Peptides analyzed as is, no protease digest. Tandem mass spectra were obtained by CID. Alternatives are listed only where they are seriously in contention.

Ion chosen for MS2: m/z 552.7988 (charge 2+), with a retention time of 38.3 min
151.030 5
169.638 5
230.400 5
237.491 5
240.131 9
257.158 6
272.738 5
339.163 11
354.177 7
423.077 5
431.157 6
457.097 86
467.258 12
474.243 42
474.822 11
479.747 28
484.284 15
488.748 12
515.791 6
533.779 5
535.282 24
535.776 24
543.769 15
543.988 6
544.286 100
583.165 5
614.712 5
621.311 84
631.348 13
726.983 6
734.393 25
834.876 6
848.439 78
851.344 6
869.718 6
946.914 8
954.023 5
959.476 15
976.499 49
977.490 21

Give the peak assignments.
b2-NH3 (240.131), b2 (257.158), b3-NH3 (354.177), b4-NH3 (467.258), y4 (474.243), b4 (484.284), y8²⁺ (488.748), prec-NH3²⁺ (544.286), y5 (621.311), b5 (631.348), y6 (734.393), y7 (848.439), y8-NH3 (959.476), y8 (976.499)

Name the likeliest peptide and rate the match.
KQNLFGQNR (99%)